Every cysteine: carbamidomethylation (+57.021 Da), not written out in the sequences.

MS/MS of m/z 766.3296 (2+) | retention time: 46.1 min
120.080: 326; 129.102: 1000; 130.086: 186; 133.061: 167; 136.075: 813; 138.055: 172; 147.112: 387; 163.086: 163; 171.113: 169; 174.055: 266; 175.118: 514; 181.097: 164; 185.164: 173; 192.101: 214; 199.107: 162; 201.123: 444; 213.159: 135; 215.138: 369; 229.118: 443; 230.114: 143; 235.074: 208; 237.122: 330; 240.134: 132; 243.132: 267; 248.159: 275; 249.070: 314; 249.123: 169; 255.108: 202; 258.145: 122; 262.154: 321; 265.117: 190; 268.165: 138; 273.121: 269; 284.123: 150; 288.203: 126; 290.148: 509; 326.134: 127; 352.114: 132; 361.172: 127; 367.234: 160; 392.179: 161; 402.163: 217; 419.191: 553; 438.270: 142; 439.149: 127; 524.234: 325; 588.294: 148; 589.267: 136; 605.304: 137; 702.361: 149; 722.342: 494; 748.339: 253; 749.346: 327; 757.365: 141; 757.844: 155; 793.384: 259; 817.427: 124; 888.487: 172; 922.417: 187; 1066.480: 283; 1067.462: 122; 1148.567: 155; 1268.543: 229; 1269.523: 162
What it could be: {"YTNSGSESTMDAIR": "65%"}
Neutral mass: 1530.645 Da
Marked peaks:
- 136.075: immonium Y
- 175.118: y1
- 237.122: a2
- 1066.480: y10
- 793.384: y7
- 265.117: b2
- 922.417: y8
- 605.304: y5
- 288.203: y2

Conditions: Enzymatic digestion was performed using trypsin. Spectra from Q Exactive Plus, fragmentation method HCD.